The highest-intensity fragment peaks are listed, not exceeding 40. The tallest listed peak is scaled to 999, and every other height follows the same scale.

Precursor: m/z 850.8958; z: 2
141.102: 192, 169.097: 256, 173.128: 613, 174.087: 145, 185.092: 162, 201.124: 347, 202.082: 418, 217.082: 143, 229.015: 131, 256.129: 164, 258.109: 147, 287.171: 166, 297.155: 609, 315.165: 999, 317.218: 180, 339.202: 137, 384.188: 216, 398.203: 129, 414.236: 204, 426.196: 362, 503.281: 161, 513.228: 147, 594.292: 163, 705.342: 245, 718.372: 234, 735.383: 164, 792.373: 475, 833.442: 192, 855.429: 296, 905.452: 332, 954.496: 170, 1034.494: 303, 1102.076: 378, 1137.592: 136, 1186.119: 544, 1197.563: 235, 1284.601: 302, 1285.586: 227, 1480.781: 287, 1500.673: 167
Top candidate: SLSESYELSSDLQDK
Chance of being right: 99%
Formula: C71H113N17O31
Theoretical neutral mass: 1699.7788 Da
Precursor mass error: -1.1 ppm
Bonds covered: 8 of 14
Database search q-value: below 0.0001
From protein: IQ motif and SEC7 domain-containing protein 1 (IQSEC1, Q6DN90)
Taxon: Homo sapiens
Peaks accounted for:
173.128,a2
201.124,b2
503.281,y4
705.342,y6
792.373,y7
905.452,y8
1034.494,y9
1197.563,y10
1284.601,y11
1500.673,y13

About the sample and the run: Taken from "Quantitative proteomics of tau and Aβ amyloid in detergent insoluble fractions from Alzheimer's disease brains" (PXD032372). The analysed material came from Homo sapiens. Experimental condition: material: frontal cortex; clinical group: Alzheimer's disease. The proteins were cleaved with trypsin. The mass spectrometer used was Orbitrap Eclipse, with HCD as the fragmentation method.